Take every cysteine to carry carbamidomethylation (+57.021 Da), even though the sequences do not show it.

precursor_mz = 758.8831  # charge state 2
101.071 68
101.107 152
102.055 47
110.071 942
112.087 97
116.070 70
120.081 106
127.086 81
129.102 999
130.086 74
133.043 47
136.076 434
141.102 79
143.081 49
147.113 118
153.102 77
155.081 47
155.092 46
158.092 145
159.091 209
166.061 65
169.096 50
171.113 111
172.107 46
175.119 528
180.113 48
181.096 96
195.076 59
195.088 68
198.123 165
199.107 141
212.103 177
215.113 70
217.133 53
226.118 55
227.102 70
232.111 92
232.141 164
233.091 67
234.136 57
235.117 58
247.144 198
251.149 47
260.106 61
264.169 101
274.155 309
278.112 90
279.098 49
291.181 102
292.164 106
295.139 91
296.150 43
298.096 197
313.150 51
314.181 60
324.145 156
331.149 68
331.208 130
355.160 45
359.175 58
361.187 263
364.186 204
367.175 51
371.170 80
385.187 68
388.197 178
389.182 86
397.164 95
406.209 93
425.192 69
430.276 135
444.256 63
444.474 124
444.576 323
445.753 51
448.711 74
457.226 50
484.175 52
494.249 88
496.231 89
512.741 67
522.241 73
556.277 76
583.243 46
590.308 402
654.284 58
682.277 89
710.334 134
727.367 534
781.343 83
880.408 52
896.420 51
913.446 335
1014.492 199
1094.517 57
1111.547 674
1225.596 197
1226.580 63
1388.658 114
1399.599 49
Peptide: KYNPTWHCVVGR (confidence 99%)
PTMs: only the fixed ones; Molecular formula: C68H101N21O17S; Precursor mass error: +7.3 ppm; Share of listed intensity explained: 66%; Backbone bonds with an ion: 11 of 11; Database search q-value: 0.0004; Protein match: Dynein light chain 1, cytoplasmic (CSKR_110055, A0A8T1MYN1); Residues: 49-60; Observed mass: 1515.752 Da; Order taken from the database: none
Ion assignments: {"101.107": "a1", "110.071": "H immonium", "112.087": "R-NH3 immonium", "133.043": "C(cam) immonium", "136.076": "Y immonium", "158.092": "y1-NH3", "159.091": "W immonium", "171.113": "int. PT-CO", "175.119": "y1", "181.096": "int. PT-H2O", "199.107": "int. PT", "212.103": "int. NP", "215.113": "y2-NH3", "232.111": "int. CV-CO", "232.141": "y2", "260.106": "int. CV", "264.169": "a2", "274.155": "b2-H2O", "278.112": "int. YN", "292.164": "b2", "295.139": "int. NPT-H2O", "296.150": "int. WH-CO", "298.096": "int. HC", "313.150": "int. NPT", "314.181": "y3-NH3", "324.145": "int. WH", "331.208": "y3", "359.175": "int. CVV", "364.186": "y6 2+", "367.175": "int. PTW-H2O", "385.187": "int. PTW", "388.197": "b3-H2O", "389.182": "b3-NH3", "397.164": "int. HCV", "406.209": "b3", "425.192": "int. TWH", "430.276": "y4", "448.711": "y7-NH3 2+", "457.226": "y7 2+", "484.175": "int. WHC", "496.231": "int. HCVV", "556.277": "y9 2+", "583.243": "int. WHCV", "590.308": "y5", "682.277": "int. PTWHC", "710.334": "y6-NH3", "727.367": "y6", "781.343": "int. PTWHCV", "896.420": "y7-NH3", "913.446": "y7", "1014.492": "y8", "1094.517": "y9-NH3", "1111.547": "y9", "1225.596": "y10", "1388.658": "y11"}

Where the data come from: Species in the dataset: Rattus norvegicus and Clonorchis sinensis. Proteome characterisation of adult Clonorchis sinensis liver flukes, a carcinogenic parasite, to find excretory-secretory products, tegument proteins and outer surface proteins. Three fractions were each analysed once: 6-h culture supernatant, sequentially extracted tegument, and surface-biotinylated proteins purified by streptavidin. Sample details: time: adult stage. Protease for the digest: trypsin. The experiment used LTQ Orbitrap Elite as its mass spectrometer.